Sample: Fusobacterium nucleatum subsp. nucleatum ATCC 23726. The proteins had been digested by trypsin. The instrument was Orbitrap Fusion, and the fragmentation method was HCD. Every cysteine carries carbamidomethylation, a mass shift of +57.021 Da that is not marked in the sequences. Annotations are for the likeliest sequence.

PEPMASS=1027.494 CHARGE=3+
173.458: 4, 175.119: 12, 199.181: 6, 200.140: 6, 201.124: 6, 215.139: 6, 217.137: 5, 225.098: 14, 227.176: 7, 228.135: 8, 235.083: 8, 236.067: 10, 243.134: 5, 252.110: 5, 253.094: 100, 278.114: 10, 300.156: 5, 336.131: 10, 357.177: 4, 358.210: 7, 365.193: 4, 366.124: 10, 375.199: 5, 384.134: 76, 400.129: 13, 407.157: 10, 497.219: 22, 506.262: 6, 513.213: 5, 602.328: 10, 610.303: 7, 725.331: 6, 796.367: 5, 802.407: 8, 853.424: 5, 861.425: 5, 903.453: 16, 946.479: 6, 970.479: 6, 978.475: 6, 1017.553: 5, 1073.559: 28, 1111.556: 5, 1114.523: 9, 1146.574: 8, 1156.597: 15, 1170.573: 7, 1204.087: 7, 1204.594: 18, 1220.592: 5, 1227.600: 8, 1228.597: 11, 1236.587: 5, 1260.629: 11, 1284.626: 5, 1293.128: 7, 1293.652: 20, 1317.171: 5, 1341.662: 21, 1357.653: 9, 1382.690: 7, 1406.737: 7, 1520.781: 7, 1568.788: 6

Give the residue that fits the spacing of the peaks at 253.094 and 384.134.
They sit 131.040 apart, and that matches methionine (M) (residue mass 131.040).

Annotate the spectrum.
175.119 -> y1 +R | 375.199 -> y3 +AE | 602.328 -> y5 +NI | 802.407 -> y7 +AE | 903.453 -> y8 +T | 1073.559 -> y10 +GI | 1220.592 -> y11 +M[Oxidation] | 1357.653 -> y12 +H | 861.425 -> y15 2+ +HNI | 978.475 -> y17 2+ +AY | 253.094 -> b2 +DH | 384.134 -> b3 +M | 497.219 -> b4 +I | 610.303 -> b5 +L | 725.331 -> b6 +D | 796.367 -> b7 +A | 1156.597 -> y11-CH4SO | 1293.652 -> y12-CH4SO | 1406.737 -> y13-CH4SO | 1520.781 -> y14-CH4SO | 946.479 -> y17-CH4SO 2+ | 235.083 -> b2-H2O | 366.124 -> b3-H2O | 225.098 -> a2 | 199.181 -> IL-CO internal | 200.140 -> NI-CO internal | 215.139 -> LT internal | 227.176 -> IL internal | 228.135 -> NI internal | 252.110 -> HN internal | 300.156 -> LDA internal | 357.177 -> ENI internal | 365.193 -> HNI internal

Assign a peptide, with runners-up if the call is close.
* DHMILDALTDAYHNIHM[Oxidation]GITAENIAER	0.90
* DHMILDALTDAYH[Oxidation]NIHMGITAENIAER	0.05
The doubt is over which residue is modified.